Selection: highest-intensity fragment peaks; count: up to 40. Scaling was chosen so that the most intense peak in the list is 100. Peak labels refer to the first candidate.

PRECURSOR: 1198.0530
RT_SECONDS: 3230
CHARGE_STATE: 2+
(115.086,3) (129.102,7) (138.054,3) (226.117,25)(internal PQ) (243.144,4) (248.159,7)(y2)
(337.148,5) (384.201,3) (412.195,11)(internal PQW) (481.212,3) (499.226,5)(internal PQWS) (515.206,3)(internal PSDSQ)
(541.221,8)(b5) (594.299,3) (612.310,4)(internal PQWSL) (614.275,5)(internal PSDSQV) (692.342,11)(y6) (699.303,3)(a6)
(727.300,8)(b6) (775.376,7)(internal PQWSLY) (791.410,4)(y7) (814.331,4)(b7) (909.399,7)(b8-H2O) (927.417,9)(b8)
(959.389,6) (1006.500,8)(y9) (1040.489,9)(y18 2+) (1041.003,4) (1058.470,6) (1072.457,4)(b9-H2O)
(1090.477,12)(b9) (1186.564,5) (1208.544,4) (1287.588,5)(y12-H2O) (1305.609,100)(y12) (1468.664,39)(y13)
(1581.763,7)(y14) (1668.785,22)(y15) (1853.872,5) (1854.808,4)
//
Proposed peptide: ADEPQWSLYPSDSQVSEEVKT [firm]
Mods: none
Molecular formula: C104H155N25O40
Monoisotopic mass: 2394.0863 Da
Share of listed intensity explained: 83%
Source protein: Secretogranin-1 (CHGB, P05060)
Protein's organism: Homo sapiens
Precursor neutral mass: 2394.091 Da

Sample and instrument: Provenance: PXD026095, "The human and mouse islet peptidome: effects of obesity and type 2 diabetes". Species listed for the study: Homo sapiens and Mus musculus. The analysis was done without digesting the sample with a protease. Recorded on Q Exactive.